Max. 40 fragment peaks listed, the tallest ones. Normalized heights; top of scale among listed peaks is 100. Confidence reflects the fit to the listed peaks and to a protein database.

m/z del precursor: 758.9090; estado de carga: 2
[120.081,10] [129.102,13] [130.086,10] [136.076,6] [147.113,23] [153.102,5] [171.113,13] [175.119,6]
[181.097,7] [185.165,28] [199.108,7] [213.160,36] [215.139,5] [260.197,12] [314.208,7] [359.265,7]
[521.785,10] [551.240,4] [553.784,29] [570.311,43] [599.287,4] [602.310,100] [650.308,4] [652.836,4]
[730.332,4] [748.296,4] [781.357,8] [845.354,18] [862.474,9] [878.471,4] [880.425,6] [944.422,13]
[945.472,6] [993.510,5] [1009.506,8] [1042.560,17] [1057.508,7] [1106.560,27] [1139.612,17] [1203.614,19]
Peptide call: VLTPPM[+15.9949]GTVMDVLK
Match confidence: 70%
Close rivals: VLTPPMGTVM[+15.9949]DVLK (confidence 25%)
From protein: Transforming growth factor-beta-induced protein ig-h3 (TGFBI, Q15582)
Location: 497-510
Taxon: Homo sapiens
Peak labels (first sequence): y1-H2O 129.102 | y1-NH3 130.086 | y1 147.113 | internal TP-CO 171.113 | internal TP-H2O 181.097 | a2 185.165 | internal TP 199.108 | b2 213.160 | internal LT 215.139 | y2 260.197 | b3 314.208 | y3 359.265 | y10-CH4SO²⁺ 521.785 | y10²⁺ 553.784 | y11-CH4SO²⁺ 570.311 | internal PPM[+15.9949]GTV 599.287 | y11²⁺ 602.310 | y12²⁺ 652.836 | y8 862.474 | y9 1009.506 | y10-CH4SO 1042.560 | y10 1106.560 | y11-CH4SO 1139.612 | y11 1203.614

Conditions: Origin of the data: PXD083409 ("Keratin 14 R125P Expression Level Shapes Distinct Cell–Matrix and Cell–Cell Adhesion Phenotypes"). The analysed material came from Homo sapiens. Sample conditions: material: integrin adhesion complexes from keratinocytes; time: 72 h culture; extract: DTBP-crosslinked integrin adhesion complex isolation, in-gel trypsin digestion. Protein cleavage by trypsin. For these measurements the instrument was Q Exactive HF.